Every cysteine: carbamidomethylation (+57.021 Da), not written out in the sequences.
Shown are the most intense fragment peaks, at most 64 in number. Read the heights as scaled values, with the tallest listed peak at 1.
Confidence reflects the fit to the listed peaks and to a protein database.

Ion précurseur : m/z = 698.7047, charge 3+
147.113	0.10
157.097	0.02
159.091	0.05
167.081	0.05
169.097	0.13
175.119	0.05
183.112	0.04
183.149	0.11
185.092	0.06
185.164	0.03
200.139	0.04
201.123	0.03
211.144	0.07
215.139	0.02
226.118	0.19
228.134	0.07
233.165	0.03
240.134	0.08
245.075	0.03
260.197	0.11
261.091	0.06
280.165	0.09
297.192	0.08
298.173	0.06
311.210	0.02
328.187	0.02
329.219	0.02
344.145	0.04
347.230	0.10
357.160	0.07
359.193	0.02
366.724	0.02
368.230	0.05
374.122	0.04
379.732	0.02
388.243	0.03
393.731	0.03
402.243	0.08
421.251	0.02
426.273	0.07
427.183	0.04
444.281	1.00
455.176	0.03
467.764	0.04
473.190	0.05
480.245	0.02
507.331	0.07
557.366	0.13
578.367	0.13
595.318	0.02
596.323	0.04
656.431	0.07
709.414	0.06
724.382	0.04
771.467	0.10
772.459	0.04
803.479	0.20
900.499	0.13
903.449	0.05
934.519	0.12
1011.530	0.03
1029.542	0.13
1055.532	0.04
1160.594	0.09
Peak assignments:
m/z 147.113: y1
m/z 157.097: internal PS-28
m/z 167.081: internal PS-18
m/z 169.097: b2
m/z 183.112: internal SL-18
m/z 183.149: internal PL-28
m/z 185.092: internal PS
m/z 200.139: internal AK
m/z 201.123: internal SL
m/z 211.144: internal PL
m/z 226.118: internal PQ
m/z 240.134: b3
m/z 245.075: internal ED
m/z 260.197: y2
m/z 261.091: internal ME
m/z 297.192: internal PAK
m/z 328.187: internal DVI
m/z 329.219: y3-18
m/z 344.145: internal EDV
m/z 347.230: y3
m/z 357.160: internal PQM
m/z 368.230: b4
m/z 374.122: internal EED
m/z 393.731: b8-17^2+
m/z 402.243: b8^2+
m/z 426.273: y4-18
m/z 444.281: y4
m/z 467.764: b9^2+
m/z 473.190: internal EEDV
m/z 507.331: internal PAKPL
m/z 557.366: y5
m/z 578.367: b6
m/z 656.431: y6
m/z 771.467: y7
m/z 803.479: b8
m/z 900.499: y8
m/z 934.519: b9
m/z 1011.530: y9-18
m/z 1029.542: y9
m/z 1160.594: y10
Proposed sequence: APAKPLPQMMEEDVIPSLK
P(correct): 99%
Modified residues: none; Cleavages seen: 15 of 18

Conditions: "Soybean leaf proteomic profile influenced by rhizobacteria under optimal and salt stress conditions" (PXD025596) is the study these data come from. Source species: Glycine max. Digest: trypsin. Mass spectrometer: Q Exactive HF.